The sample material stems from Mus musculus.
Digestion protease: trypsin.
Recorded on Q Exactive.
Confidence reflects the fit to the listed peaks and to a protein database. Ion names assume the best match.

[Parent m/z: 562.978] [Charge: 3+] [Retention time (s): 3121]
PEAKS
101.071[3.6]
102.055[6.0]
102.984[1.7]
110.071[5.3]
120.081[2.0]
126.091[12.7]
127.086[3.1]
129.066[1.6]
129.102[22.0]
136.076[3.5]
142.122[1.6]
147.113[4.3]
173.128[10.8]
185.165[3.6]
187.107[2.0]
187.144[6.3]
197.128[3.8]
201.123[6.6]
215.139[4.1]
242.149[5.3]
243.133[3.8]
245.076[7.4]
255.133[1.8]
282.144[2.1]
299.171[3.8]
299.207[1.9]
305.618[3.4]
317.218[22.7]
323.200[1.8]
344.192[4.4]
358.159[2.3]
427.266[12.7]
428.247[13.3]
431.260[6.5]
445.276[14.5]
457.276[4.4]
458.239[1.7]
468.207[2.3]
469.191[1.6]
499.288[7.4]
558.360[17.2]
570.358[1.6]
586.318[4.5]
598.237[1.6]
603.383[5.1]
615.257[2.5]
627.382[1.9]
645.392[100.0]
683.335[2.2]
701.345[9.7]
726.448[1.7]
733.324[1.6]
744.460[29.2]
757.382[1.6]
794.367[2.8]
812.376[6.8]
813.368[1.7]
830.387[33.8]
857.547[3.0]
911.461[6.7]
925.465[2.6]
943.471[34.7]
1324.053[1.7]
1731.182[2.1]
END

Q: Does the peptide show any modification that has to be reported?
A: Yes, the peptide is modified: acetylation on K13.

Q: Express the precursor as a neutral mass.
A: A neutral mass of 1685.912 Da follows from (m/z − 1.00728) × 3.

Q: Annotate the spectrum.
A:
* 101.071 = imm(Q)
* 102.055 = imm(E)
* 126.091 = imm(K(ac)-NH3)
* 129.102 = y_1-H2O
* 147.113 = y_1
* 173.128 = SL-CO internal
* 187.107 = VS internal
* 201.123 = SL internal
* 215.139 = LE-CO internal
* 242.149 = QL internal
* 243.133 = LE internal
* 245.076 = ED internal
* 299.171 = QK(ac) internal
* 299.207 = y_2-H2O
* 317.218 = y_2
* 323.200 = y_5++
* 344.192 = b_3
* 358.159 = LED internal
* 427.266 = y_3-H2O
* 428.247 = y_3-NH3
* 445.276 = y_3
* 457.276 = b_4
* 499.288 = KQLE internal
* 558.360 = y_4
* 586.318 = b_5
* 627.382 = y_5-H2O
* 645.392 = y_5
* 683.335 = b_6-H2O
* 701.345 = b_6
* 726.448 = y_6-H2O
* 744.460 = y_6
* 812.376 = b_7-H2O
* 813.368 = b_7-NH3
* 830.387 = b_7
* 857.547 = y_7
* 925.465 = b_8-H2O
* 943.471 = b_8

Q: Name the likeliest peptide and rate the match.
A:
1. SKQLEDELVSLQK(ac)K (prob. 0.99)

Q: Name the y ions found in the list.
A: y1, y2, y3, y4, y5, y6 and y7.

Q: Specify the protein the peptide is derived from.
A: Tropomyosin alpha-1 chain (Tpm1, P58771), residues 36 to 49.

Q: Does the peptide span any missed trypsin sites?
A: The number of missed sites is 1: after K2.

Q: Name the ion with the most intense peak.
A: mz=645.392; ion=y_5; description=the last 5 residues (SLQKK), charge 1+